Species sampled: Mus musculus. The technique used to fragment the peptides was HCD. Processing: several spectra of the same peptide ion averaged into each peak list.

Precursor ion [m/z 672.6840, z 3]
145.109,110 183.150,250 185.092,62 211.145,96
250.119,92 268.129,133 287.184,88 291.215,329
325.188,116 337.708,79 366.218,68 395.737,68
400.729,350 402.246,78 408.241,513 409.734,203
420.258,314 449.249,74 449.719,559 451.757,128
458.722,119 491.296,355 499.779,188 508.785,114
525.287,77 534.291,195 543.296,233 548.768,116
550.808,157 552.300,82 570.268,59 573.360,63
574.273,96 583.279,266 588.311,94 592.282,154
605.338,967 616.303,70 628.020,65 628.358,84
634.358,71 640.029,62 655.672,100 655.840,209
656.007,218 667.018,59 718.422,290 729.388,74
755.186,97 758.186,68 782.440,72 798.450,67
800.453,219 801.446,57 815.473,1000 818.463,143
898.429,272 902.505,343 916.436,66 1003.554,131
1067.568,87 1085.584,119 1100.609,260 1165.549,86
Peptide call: [iTRAQ4plex]-K[iTRAQ4plex]SS[Phospho]TGSPTSPINAEK[iTRAQ4plex]
Probability: 70%
Other possibilities: [iTRAQ4plex]-K[iTRAQ4plex]S[Phospho]STGSPTSPINAEK[iTRAQ4plex], probability 25%
Protein's organism: Mus musculus
Annotation under the best match:
815.473 → y6
605.338 → y4
449.719 → b6-H2O 2+
408.241 → y6 2+
491.296 → y3
902.505 → y7
291.215 → y1
420.258 → y2
718.422 → y5
898.429 → b6-H2O
1100.609 → y9
183.150 → internal-PI-CO
409.734 → b6-H3PO4 2+
550.808 → y9 2+
592.282 → b9-H2O 2+
818.463 → b6-H3PO4
1003.554 → y8
451.757 → y7 2+
458.722 → b6 2+
548.768 → b8-H2O 2+
325.188 → internal-PIN
508.785 → b8-H3PO4 2+
145.109 → tag ion
211.145 → internal-PI
588.311 → y4-NH3
287.184 → b3-H3PO4 2+
552.300 → b9-H3PO4 2+
337.708 → b4-H3PO4 2+
402.246 → y2-H2O
366.218 → b5-H3PO4 2+
798.450 → y6-NH3
916.436 → b6
573.360 → b3-H3PO4
640.029 → precursor-H3PO4 3+
185.092 → internal-SP